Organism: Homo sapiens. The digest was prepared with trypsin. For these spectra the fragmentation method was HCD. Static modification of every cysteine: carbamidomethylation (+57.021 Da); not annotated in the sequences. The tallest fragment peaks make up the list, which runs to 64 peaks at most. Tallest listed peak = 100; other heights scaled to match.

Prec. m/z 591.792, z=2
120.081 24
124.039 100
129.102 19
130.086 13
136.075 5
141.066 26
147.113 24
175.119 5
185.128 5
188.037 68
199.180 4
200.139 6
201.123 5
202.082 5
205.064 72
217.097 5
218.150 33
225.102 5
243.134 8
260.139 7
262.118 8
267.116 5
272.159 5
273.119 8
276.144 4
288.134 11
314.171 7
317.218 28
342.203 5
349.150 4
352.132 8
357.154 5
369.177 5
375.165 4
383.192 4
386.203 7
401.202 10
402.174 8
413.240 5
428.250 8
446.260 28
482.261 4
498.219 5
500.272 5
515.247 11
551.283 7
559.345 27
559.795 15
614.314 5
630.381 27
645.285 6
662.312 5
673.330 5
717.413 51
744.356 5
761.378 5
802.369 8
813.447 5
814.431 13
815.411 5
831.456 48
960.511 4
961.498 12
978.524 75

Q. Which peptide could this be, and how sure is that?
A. GM[+15.9949]FNSALEVAK (secure, 99%)

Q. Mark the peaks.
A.
F immonium	120.081
y1-H2O	129.102
y1-NH3	130.086
b2-CH4SO	141.066
y1	147.113
int. AL	185.128
y2-H2O	200.139
y2-NH3	201.123
int. NS	202.082
b2	205.064
y2	218.150
int. LE	243.134
int. FN	262.118
int. SAL	272.159
int. NSA	273.119
b3-CH4SO	288.134
int. ALE	314.171
y3	317.218
int. LEV	342.203
int. FNS	349.150
b3	352.132
int. NSAL	386.203
int. SALE	401.202
b4-CH4SO	402.174
int. ALEV	413.240
y4-H2O	428.250
y4	446.260
y5	559.345
prec-CH4SO++	559.795
y6	630.381
b7-CH4SO	673.330
y7	717.413
b8-CH4SO	802.369
y8-H2O	813.447
y8-NH3	814.431
y8	831.456
y9-H2O	960.511
y9-NH3	961.498
y9	978.524

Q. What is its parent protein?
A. Ribosome biogenesis protein BMS1 homolog (BMS1, Q14692), residues 1045 to 1055.